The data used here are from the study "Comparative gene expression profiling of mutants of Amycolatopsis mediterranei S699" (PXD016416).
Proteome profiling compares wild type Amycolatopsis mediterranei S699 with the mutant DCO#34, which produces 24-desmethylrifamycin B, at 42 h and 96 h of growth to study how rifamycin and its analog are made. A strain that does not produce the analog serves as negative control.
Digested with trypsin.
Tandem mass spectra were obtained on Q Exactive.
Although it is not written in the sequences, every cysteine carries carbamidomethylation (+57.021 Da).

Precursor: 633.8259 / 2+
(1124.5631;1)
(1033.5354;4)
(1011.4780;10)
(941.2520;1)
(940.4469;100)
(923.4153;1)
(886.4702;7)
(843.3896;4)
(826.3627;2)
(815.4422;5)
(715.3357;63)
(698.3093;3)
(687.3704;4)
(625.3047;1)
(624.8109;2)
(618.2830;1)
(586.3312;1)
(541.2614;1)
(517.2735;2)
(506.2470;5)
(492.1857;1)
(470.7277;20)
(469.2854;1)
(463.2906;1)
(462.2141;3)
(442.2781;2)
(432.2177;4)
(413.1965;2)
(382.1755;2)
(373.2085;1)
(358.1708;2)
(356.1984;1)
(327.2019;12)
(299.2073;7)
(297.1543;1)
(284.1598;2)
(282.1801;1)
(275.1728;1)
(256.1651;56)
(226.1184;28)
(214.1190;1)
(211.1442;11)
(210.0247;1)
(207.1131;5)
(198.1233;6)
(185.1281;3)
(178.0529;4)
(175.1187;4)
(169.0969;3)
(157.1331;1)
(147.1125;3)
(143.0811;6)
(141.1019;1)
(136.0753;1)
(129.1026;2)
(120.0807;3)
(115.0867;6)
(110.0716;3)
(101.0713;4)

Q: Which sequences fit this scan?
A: AALAPQPGEQER
Confidence: 99%
Lower-ranked matches: none in contention

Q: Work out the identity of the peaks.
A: imm Q 101.0713 | a2+ 115.0867 | int AP-CO 141.1019 | b2+ 143.0811 | int AL-CO 157.1331 | int AP 169.0969 | y1+ 175.1187 | int AL 185.1281 | int PQ-CO 198.1233 | int PQ 226.1184 | b3+ 256.1651 | int LAP 282.1801 | int APQ 297.1543 | a4+ 299.2073 | b4+ 327.2019 | y6++ 358.1708 | y7-H2O++ 413.1965 | y3+ 432.2177 | y8-NH3++ 462.2141 | y8++ 470.7277 | y9++ 506.2470 | y5+ 618.2830 | precursor-NH3++ 625.3047 | y6-NH3+ 698.3093 | y6+ 715.3357 | y7-NH3+ 826.3627 | y7+ 843.3896 | y8-NH3+ 923.4153 | y8+ 940.4469 | y9+ 1011.4780 | y10+ 1124.5631
Likely interfering peptide: AYFAQTGRPEK, charge 2, m/z 634.32; its peaks: y1+ 147.1125 | y3+ 373.2085 | b3+ 382.1755 | y5+ 586.3312 | y8+ 886.4702 | y9+ 1033.5354